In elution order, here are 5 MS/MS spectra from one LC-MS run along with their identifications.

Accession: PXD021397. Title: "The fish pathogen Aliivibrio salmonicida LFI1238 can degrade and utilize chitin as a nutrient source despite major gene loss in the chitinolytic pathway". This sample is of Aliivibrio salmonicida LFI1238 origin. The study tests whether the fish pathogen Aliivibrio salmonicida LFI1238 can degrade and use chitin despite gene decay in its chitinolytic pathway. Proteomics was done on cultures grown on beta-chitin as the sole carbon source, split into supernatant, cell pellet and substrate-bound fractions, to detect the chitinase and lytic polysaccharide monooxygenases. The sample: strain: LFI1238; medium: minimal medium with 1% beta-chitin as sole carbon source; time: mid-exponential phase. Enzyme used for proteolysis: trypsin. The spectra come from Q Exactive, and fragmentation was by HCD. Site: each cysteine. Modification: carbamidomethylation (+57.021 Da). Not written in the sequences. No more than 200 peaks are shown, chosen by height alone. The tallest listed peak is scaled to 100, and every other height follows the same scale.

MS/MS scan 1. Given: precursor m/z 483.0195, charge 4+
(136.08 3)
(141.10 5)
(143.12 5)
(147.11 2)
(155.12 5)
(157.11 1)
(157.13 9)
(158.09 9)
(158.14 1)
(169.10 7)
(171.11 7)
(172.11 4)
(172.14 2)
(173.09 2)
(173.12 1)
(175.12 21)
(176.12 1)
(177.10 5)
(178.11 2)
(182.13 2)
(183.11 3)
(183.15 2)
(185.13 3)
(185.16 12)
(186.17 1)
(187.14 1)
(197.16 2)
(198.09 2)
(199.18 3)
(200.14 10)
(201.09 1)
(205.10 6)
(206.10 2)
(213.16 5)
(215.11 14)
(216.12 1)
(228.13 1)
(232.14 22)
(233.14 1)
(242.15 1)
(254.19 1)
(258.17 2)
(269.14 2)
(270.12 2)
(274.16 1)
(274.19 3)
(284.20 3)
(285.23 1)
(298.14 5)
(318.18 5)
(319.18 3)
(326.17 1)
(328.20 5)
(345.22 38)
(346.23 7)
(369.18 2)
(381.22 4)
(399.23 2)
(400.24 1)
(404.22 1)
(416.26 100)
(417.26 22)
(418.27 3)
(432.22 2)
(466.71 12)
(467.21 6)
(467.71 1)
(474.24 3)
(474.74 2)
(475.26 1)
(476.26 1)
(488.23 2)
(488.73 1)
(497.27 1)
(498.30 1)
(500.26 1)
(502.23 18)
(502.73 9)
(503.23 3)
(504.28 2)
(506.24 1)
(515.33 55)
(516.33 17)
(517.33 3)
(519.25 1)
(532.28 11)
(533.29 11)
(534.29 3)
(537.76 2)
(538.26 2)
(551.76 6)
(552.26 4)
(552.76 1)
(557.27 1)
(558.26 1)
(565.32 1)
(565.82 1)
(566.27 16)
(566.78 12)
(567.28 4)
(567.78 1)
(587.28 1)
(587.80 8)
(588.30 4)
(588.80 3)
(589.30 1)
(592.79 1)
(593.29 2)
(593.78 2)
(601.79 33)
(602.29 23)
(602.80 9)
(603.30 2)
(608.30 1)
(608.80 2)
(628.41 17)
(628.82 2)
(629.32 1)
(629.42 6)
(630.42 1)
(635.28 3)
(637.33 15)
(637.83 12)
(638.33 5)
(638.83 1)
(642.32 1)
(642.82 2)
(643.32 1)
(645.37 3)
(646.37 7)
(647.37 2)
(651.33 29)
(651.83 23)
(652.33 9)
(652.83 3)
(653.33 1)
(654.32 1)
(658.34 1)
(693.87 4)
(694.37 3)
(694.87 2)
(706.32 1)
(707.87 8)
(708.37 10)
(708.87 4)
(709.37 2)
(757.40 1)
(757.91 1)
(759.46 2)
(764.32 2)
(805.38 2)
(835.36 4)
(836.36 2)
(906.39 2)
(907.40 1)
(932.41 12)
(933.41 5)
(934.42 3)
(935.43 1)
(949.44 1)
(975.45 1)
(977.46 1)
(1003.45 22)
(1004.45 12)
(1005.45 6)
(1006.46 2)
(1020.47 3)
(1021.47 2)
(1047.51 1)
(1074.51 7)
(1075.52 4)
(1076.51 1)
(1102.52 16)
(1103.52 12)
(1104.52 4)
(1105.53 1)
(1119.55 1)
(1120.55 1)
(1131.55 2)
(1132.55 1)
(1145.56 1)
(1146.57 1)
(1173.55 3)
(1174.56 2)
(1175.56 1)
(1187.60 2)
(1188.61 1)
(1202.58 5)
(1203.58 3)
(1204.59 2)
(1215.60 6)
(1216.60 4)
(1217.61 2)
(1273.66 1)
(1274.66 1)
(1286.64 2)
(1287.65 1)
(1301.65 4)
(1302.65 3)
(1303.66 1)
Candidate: KAPAEAERYDAVLVAIGR (near certain, 99%)
Mods: none
Share of listed intensity explained: 62%
Taxon: Aliivibrio salmonicida
Assignments: 175.12: y1, 232.14: y2, 345.22: y3, 173.12: y3 2+, 416.26: y4, 515.33: y5, 258.17: y5 2+, 628.41: y6, 200.14: b2, 497.27: b5, 1131.55: b10, 566.27: b10 2+, 1202.58: b11, 601.79: b11 2+, 1301.65: b12, 651.33: b12 2+, 707.87: b13 2+, 757.40: b14 2+, 157.11: y1-H2O, 158.09: y1-NH3, 215.11: y2-NH3, 328.20: y3-NH3, 399.23: y4-NH3, 498.30: y5-NH3, 182.13: b2-H2O, 183.11: b2-NH3, 557.27: b10-H2O 2+, 592.79: b11-H2O 2+, 593.29: b11-NH3 2+, 642.32: b12-H2O 2+, 642.82: b12-NH3 2+, 172.14: a2, 1273.66: a12, 141.10: int. AP-CO, 143.12: int. AV-CO, 157.13: int. AI-CO, 169.10: int. AP, 171.11: int. AV, 173.09: int. AE-CO, 185.13: int. AI, 185.16: int. VL-CO, 201.09: int. AE, 213.16: int. VL, 242.15: int. AIG, 284.20: int. AVL, 298.14: int. PAE, 369.18: int. APAE, 506.24: int. RYDA, 654.32: int. PAEAER, 136.08: imm. Y, 158.14: int. AI-CO 13C, 176.12: y1 13C, 186.17: int. VL-CO 13C, 216.12: y2-NH3 13C, 233.14: y2 13C, 346.23: y3 13C, 400.24: y4-NH3 13C, 417.26: y4 13C, 418.27: y4 13C2, 516.33: y5 13C, 517.33: y5 13C2, 566.78: b10 2+ 13C, 567.28: b10 2+ 13C2, 567.78: b10 2+ 13C3, 593.78: b11-NH3 2+ 13C, 602.29: b11 2+ 13C, 602.80: b11 2+ 13C2, 603.30: b11 2+ 13C3, 629.42: y6 13C, 630.42: y6 13C2, 643.32: b12-NH3 2+ 13C, 651.83: b12 2+ 13C, 652.33: b12 2+ 13C2, 652.83: b12 2+ 13C3, 708.37: b13 2+ 13C, 708.87: b13 2+ 13C2, 709.37: b13 2+ 13C3, 757.91: b14 2+ 13C, 1132.55: b10 13C, 1203.58: b11 13C, 1204.59: b11 13C2, 1274.66: a12 13C, 1302.65: b12 13C, 1303.66: b12 13C2

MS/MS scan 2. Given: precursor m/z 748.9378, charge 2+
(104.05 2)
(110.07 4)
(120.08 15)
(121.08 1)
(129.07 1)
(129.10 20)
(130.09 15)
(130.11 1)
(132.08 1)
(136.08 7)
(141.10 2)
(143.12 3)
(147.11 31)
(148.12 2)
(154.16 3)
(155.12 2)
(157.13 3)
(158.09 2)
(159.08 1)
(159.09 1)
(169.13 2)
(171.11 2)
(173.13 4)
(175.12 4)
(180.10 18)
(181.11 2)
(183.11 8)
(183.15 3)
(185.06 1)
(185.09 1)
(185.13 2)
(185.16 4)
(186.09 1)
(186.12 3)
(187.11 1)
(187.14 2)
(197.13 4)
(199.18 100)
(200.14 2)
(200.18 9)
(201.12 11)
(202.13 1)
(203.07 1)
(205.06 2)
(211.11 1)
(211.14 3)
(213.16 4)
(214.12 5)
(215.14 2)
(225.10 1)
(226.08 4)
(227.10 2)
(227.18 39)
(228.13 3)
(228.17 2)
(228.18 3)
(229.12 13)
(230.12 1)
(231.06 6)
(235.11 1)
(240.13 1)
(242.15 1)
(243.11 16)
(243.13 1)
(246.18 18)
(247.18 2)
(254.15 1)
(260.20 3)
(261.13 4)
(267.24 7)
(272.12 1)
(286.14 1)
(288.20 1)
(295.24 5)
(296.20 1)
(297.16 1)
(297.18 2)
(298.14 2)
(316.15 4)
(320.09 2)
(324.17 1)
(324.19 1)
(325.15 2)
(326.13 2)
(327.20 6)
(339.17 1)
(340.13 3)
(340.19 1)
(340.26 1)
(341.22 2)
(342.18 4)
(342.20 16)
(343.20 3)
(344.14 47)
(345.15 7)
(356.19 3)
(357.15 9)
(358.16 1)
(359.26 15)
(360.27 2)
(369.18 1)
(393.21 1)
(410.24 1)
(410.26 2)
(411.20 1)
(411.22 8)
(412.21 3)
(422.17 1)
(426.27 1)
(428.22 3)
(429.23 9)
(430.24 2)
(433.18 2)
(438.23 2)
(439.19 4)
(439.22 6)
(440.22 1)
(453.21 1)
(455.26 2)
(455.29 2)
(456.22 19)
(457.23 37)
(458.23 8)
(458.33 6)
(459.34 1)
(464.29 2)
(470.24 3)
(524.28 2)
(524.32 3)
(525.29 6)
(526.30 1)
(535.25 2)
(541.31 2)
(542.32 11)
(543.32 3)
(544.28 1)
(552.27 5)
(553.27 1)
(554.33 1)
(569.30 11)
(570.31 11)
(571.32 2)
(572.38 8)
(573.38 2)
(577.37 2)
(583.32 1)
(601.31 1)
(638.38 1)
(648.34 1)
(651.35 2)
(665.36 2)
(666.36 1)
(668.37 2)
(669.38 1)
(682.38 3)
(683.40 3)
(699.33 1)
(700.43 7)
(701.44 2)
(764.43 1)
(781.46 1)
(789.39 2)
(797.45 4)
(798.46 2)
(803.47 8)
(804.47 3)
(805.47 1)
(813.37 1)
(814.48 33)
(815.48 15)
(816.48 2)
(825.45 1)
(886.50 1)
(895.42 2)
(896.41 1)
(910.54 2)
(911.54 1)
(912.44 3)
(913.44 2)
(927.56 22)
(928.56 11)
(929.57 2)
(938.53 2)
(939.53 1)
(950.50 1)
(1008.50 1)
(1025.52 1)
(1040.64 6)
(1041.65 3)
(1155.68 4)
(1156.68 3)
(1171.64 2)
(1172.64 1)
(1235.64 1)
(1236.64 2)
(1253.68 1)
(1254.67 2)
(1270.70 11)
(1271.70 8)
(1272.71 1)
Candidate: LLDDLINQNVIVK (near certain, 99%)
Mods: none
Share of listed intensity explained: 67%
Taxon: Aliivibrio salmonicida
Assignments: 147.11: y1, 246.18: y2, 359.26: y3, 458.33: y4, 572.38: y5, 700.43: y6, 814.48: y7, 927.56: y8, 464.29: y8 2+, 1040.64: y9, 1155.68: y10, 1270.70: y11, 227.18: b2, 342.20: b3, 457.23: b4, 683.40: b6, 129.10: y1-H2O, 130.09: y1-NH3, 228.17: y2-H2O, 910.54: y8-NH3, 1253.68: y11-NH3, 324.19: b3-H2O, 439.22: b4-H2O, 199.18: a2, 429.23: a4, 185.16: int. VI-CO, 186.12: int. NV-CO, 200.14: int. IN-CO, 201.12: int. LD-CO, 203.07: int. DD-CO, 213.16: int. VI, 214.12: int. NV, 228.13: int. IN, 229.12: int. LD, 231.06: int. DD, 243.11: int. NQ, 327.20: int. NVI, 341.22: int. LIN, 342.18: int. QNV, 344.14: int. LDD, 356.19: int. INQ, 357.15: int. NQN, 426.27: int. NVIV, 455.26: int. QNVI, 456.22: int. NQNV, 470.24: int. INQN, 130.11: y1-H2O 13C, 148.12: y1 13C, 200.18: a2 13C, 202.13: int. LD-CO 13C, 228.18: b2 13C, 230.12: int. LD 13C, 247.18: y2 13C, 343.20: b3 13C, 345.15: int. LDD 13C, 358.16: int. NQN 13C, 360.27: y3 13C, 430.24: a4 13C, 440.22: b4-H2O 13C, 458.23: b4 13C, 459.34: y4 13C, 573.38: y5 13C, 701.44: y6 13C, 815.48: y7 13C, 816.48: y7 13C2, 911.54: y8-NH3 13C, 928.56: y8 13C, 929.57: y8 13C2, 1041.65: y9 13C, 1156.68: y10 13C, 1254.67: y11-NH3 13C, 1271.70: y11 13C, 1272.71: y11 13C2
Probable co-eluting peptide: IM(+15.99)GDLM(+15.99)PELGFLK, 2+, precursor 748.38. Ions: 260.20: y2, 261.13: b2, 433.18: b4, 577.37: y5, 803.47: y7, 950.50: y8, 1235.64: y11

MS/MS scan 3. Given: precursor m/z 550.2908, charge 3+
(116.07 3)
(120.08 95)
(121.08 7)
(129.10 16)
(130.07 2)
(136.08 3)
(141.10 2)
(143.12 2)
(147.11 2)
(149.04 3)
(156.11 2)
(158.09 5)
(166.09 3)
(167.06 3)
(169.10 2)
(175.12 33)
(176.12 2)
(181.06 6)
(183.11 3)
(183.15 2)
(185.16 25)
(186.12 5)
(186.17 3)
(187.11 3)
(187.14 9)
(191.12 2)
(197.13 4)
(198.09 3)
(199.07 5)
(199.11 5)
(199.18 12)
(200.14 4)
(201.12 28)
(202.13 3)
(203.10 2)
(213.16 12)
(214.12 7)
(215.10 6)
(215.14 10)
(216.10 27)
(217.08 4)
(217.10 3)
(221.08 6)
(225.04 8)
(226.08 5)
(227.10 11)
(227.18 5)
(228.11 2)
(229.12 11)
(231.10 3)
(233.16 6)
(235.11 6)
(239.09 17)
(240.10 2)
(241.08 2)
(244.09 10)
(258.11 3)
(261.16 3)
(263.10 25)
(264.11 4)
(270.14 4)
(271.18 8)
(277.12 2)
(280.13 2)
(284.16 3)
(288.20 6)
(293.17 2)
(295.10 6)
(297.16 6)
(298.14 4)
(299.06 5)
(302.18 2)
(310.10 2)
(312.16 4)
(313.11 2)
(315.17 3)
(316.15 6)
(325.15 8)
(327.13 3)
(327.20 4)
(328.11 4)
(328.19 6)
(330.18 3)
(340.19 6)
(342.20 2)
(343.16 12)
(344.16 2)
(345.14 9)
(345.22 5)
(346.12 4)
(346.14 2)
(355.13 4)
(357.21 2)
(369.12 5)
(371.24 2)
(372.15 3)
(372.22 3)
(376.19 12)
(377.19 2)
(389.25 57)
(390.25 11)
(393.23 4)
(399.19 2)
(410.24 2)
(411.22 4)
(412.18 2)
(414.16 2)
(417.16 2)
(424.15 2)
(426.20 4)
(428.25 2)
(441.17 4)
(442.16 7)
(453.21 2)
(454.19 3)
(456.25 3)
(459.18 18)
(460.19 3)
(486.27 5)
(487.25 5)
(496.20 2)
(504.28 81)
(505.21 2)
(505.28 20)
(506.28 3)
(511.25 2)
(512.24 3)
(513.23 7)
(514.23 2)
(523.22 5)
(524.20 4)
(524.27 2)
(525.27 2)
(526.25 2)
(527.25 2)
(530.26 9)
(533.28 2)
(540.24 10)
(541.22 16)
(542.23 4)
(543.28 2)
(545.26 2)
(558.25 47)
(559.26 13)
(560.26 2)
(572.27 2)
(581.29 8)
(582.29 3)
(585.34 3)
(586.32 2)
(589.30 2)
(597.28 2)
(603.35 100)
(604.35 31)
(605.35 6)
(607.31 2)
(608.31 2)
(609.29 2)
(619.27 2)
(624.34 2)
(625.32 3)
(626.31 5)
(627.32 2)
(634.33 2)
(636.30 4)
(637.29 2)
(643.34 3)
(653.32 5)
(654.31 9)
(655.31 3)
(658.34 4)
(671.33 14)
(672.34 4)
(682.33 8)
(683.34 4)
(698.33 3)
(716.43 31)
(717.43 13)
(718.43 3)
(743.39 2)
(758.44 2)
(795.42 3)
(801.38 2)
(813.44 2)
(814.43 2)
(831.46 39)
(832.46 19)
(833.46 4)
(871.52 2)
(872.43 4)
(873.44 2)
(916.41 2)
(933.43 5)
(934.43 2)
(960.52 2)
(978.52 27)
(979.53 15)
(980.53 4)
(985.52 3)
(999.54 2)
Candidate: SQENVLFDIVDTIR (near certain, 99%)
Mods: none
Share of listed intensity explained: 76%
Taxon: Aliivibrio salmonicida
Assignments: 175.12: y1, 288.20: y2, 389.25: y3, 504.28: y4, 603.35: y5, 302.18: y5 2+, 716.43: y6, 831.46: y7, 978.52: y8, 216.10: b2, 345.14: b3, 459.18: b4, 558.25: b5, 671.33: b6, 933.43: b8, 158.09: y1-NH3, 271.18: y2-NH3, 371.24: y3-H2O, 372.22: y3-NH3, 186.12: y3-H2O 2+, 486.27: y4-H2O, 487.25: y4-NH3, 585.34: y5-H2O, 586.32: y5-NH3, 293.17: y5-H2O 2+, 813.44: y7-H2O, 814.43: y7-NH3, 960.52: y8-H2O, 198.09: b2-H2O, 199.07: b2-NH3, 327.13: b3-H2O, 328.11: b3-NH3, 441.17: b4-H2O, 442.16: b4-NH3, 540.24: b5-H2O, 541.22: b5-NH3, 653.32: b6-H2O, 654.31: b6-NH3, 801.38: b7-NH3, 916.41: b8-NH3, 530.26: a5, 643.34: a6, 185.16: int. VL-CO, 187.11: int. VD-CO, 187.14: int. TI-CO, 197.13: int. TI-H2O, 201.12: int. DI-CO, 213.16: int. VL, 214.12: int. NV, 215.10: int. VD, 215.14: int. TI, 217.08: int. DT, 226.08: int. EN-H2O, 229.12: int. DI, 233.16: int. LF-CO, 235.11: int. FD-CO, 240.10: int. QE-H2O, 244.09: int. EN, 258.11: int. QE, 261.16: int. LF, 263.10: int. FD, 298.14: int. VDT-H2O, 316.15: int. VDT, 325.15: int. ENV-H2O, 327.20: int. NVL, 328.19: int. DIV, 343.16: int. ENV, 372.15: int. QEN, 376.19: int. LFD, 456.25: int. ENVL, 120.08: imm. F, 121.08: imm. F 13C, 176.12: y1 13C, 186.17: int. VL-CO 13C, 202.13: int. DI-CO 13C, 264.11: int. FD 13C, 344.16: int. ENV 13C, 346.14: b3 13C, 377.19: int. LFD 13C, 390.25: y3 13C, 460.19: b4 13C, 505.28: y4 13C, 506.28: y4 13C2, 542.23: b5-NH3 13C, 559.26: b5 13C, 560.26: b5 13C2, 604.35: y5 13C, 605.35: y5 13C2, 655.31: b6-NH3 13C, 672.34: b6 13C, 717.43: y6 13C, 718.43: y6 13C2, 832.46: y7 13C, 833.46: y7 13C2, 934.43: b8 13C, 979.53: y8 13C, 980.53: y8 13C2

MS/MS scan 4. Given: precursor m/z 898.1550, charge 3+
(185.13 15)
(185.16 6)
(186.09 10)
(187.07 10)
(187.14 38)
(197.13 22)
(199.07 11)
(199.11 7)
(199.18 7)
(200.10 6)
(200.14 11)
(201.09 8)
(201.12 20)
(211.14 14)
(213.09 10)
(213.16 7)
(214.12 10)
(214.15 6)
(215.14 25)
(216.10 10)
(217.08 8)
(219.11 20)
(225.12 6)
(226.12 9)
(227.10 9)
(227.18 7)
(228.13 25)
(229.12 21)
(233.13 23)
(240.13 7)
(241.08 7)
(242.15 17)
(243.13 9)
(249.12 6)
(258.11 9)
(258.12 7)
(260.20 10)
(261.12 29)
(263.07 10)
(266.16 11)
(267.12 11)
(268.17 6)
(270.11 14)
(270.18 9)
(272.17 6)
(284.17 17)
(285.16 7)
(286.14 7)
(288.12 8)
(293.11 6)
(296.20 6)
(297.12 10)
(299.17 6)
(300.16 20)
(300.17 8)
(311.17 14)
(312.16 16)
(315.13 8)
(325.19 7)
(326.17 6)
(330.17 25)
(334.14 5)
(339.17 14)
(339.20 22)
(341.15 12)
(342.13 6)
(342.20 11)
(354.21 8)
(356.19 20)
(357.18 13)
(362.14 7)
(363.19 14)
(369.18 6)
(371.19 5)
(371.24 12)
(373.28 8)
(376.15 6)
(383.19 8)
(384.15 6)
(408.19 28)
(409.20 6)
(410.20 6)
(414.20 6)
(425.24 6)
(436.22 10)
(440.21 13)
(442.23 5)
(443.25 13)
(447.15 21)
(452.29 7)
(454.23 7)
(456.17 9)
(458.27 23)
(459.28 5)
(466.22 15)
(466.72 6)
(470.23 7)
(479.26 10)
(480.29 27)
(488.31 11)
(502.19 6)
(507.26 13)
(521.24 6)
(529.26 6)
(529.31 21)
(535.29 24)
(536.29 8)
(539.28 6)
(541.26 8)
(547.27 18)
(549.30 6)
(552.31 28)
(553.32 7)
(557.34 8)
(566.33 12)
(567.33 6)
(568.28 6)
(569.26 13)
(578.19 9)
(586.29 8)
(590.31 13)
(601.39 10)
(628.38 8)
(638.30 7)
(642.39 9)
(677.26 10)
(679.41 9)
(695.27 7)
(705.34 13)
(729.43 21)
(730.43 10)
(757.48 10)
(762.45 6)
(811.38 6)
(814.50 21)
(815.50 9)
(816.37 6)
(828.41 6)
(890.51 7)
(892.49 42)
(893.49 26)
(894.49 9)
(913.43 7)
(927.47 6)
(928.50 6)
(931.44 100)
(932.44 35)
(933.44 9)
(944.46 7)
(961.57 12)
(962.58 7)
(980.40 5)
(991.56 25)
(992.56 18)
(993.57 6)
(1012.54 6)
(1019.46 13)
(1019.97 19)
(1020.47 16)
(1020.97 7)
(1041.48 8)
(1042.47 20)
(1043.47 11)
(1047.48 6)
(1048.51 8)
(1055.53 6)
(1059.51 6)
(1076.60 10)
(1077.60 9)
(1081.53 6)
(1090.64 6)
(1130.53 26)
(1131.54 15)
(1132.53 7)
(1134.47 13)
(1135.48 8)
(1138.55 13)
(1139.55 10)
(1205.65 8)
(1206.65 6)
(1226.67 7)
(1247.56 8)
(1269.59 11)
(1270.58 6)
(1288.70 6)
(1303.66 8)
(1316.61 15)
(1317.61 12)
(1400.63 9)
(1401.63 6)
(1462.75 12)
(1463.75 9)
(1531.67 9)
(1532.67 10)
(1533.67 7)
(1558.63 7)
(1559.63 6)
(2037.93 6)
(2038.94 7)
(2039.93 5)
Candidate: LGANPVPIQLNIGAEEDFGGVIDLIK (near certain, 99%)
Mods: none
Share of listed intensity explained: 17%
Taxon: Aliivibrio salmonicida
Assignments: 260.20: y2, 373.28: y3, 187.14: y3 2+, 488.31: y4, 601.39: y5, 757.48: y7, 814.50: y8, 961.57: y9, 1076.60: y10, 1205.65: y11, 1462.75: y14, 242.15: b3, 356.19: b4, 552.31: b6, 762.45: b8, 890.51: b9, 339.17: b4-NH3, 436.22: b5-NH3, 535.29: b6-NH3, 214.15: a3, 892.49: parent-NH3 3+, 536.29: b6-NH3 13C, 553.32: b6 13C, 815.50: y8 13C, 962.58: y9 13C, 1077.60: y10 13C, 1206.65: y11 13C, 1463.75: y14 13C

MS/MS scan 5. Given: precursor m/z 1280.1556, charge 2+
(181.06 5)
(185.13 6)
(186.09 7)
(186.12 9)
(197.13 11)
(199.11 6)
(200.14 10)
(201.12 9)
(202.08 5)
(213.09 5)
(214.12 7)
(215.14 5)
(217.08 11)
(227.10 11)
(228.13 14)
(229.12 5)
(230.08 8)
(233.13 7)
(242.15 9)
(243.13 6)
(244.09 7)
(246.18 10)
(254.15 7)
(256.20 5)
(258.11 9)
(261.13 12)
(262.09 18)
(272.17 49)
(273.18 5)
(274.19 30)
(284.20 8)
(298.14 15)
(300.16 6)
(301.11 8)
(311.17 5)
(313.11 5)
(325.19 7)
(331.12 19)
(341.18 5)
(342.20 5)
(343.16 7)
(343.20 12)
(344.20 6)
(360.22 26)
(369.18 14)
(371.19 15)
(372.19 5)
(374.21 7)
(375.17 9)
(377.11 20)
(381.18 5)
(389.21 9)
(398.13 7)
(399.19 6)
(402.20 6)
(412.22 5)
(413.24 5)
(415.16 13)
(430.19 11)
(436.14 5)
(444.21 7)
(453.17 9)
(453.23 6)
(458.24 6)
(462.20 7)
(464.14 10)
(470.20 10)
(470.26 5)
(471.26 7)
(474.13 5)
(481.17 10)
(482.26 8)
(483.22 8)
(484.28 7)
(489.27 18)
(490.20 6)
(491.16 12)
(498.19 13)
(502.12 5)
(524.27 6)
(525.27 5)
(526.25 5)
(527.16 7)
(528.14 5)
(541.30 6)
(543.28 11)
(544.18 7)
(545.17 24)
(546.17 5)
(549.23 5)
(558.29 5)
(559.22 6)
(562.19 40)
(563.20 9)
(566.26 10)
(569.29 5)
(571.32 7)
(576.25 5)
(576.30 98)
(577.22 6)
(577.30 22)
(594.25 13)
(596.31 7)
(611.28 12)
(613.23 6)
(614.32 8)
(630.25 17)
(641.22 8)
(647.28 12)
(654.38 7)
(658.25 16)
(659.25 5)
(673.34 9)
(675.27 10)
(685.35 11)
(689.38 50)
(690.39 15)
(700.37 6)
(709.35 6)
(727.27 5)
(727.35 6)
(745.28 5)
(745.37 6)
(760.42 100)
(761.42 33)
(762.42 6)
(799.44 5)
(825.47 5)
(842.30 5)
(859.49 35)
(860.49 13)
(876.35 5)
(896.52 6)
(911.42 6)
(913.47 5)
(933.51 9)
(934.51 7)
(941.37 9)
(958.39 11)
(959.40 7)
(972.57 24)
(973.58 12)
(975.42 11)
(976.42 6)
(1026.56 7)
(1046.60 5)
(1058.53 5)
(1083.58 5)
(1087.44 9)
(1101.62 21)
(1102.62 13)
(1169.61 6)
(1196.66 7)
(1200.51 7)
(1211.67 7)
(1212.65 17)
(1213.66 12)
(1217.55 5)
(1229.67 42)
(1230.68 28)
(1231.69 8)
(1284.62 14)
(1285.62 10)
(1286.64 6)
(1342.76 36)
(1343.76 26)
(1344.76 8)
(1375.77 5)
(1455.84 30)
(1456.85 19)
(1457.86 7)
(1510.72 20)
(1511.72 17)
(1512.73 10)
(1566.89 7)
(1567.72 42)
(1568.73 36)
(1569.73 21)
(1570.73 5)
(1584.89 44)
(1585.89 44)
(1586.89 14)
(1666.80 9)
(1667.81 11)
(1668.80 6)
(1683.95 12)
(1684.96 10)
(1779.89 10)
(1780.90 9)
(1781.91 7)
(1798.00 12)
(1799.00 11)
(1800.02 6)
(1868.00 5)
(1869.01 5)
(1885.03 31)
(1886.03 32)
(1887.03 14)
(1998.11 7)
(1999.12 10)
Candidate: ANDNM(+15.99)ISNVELIQELVALSENVK (near certain, 99%)
Mods: oxidation on M5
Share of listed intensity explained: 64%
Taxon: Aliivibrio salmonicida
Assignments: 246.18: y2, 360.22: y3, 489.27: y4, 576.30: y5, 689.38: y6, 760.42: y7, 859.49: y8, 972.57: y9, 1101.62: y10, 1229.67: y11, 1342.76: y12, 1455.84: y13, 1584.89: y14, 1683.95: y15, 1798.00: y16, 1885.03: y17, 1998.11: y18, 186.09: b2, 301.11: b3, 415.16: b4, 562.19: b5, 675.27: b6, 876.35: b8, 975.42: b9, 1217.55: b11, 343.20: y3-NH3, 471.26: y4-H2O, 558.29: y5-H2O, 1211.67: y11-H2O, 1212.65: y11-NH3, 1868.00: y17-NH3, 398.13: b4-NH3, 498.19: b5-CH4SO, 544.18: b5-H2O, 545.17: b5-NH3, 611.28: b6-CH4SO, 658.25: b6-NH3, 745.28: b7-NH3, 958.39: b9-NH3, 1087.44: b10-NH3, 1200.51: b11-NH3, 647.28: a6, 185.13: int. AL, 186.12: int. NV-CO, 201.12: int. IS, 202.08: int. SN, 214.12: int. NV, 215.14: int. EL-CO, 217.08: int. SE, 229.12: int. VE, 230.08: int. ND, 233.13: int. M(+15.99)I-CO, 242.15: int. IQ, 243.13: int. EL, 244.09: int. EN, 258.11: int. QE, 261.13: int. M(+15.99)I, 262.09: int. NM(+15.99), 284.20: int. LVA, 313.11: int. SEN-H2O, 331.12: int. SEN, 342.20: int. VEL, 343.16: int. NVE, 371.19: int. IQE, 375.17: int. NM(+15.99)I, 377.11: int. DNM(+15.99), 413.24: int. ELVA, 430.19: int. SNVE, 444.21: int. LSEN, 462.20: int. NM(+15.99)IS, 470.26: int. QELV, 484.28: int. ELIQ, 490.20: int. DNM(+15.99)I, 491.16: int. NDNM(+15.99), 344.20: y3-NH3 13C, 372.19: int. IQE 13C, 546.17: b5-NH3 13C, 563.20: b5 13C, 577.30: y5 13C, 659.25: b6-NH3 13C, 690.39: y6 13C, 761.42: y7 13C, 762.42: y7 13C2, 860.49: y8 13C, 959.40: b9-NH3 13C, 973.58: y9 13C, 976.42: b9 13C, 1102.62: y10 13C, 1213.66: y11-NH3 13C, 1230.68: y11 13C, 1231.69: y11 13C2, 1343.76: y12 13C, 1344.76: y12 13C2, 1456.85: y13 13C, 1457.86: y13 13C2, 1585.89: y14 13C, 1586.89: y14 13C2, 1684.96: y15 13C, 1799.00: y16 13C, 1869.01: y17-NH3 13C, 1886.03: y17 13C, 1887.03: y17 13C2, 1999.12: y18 13C